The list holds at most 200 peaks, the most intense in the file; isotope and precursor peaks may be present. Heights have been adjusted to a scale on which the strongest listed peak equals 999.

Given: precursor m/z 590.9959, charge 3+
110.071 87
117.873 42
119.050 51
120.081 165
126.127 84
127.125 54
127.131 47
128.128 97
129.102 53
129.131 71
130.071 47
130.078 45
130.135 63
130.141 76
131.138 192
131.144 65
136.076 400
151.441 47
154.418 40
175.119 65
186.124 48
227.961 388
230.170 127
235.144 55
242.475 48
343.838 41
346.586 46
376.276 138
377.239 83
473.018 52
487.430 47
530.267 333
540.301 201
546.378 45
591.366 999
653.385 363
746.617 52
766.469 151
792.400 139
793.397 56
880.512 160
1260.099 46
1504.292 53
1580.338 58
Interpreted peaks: y1 (175.119); y5 (530.267); y7 (792.400); b1 (377.239); b2 (540.301); b3 (653.385); b4 (766.469); b5 (880.512); Imm-F (120.081); Imm-Y (136.076); cleaved tag (230.170); tag reporter (126.127); tag reporter (127.125); tag reporter (127.131); tag reporter (128.128); tag reporter (129.131); tag reporter (130.135); tag reporter (130.141); tag reporter (131.138); tag reporter (131.144); y7 iso1 (793.397)
Sequence: [+229.1629]-FYLINVYVPNSGR, 99%
Modifications: a TMT 6/10/11-plex tag on the N-terminus
Precursor error: -0.5 ppm
Share of listed intensity explained: 54%
Backbone bonds with an ion: 8 of 12
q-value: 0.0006
Precursor neutral mass: 1769.966 Da

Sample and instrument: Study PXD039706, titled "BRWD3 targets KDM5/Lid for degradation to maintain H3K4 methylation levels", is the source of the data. The origin of the sample is Drosophila melanogaster. Sample details: material: embryos; time: 18-24 h after egg laying; extract: anti-HA immunoprecipitation; mixed conditions: BRWD3-HA IP and Oregon-R control IP, 3 replicates each. Digest: trypsin. Fragment spectra were generated by HCD and measured on Orbitrap Fusion.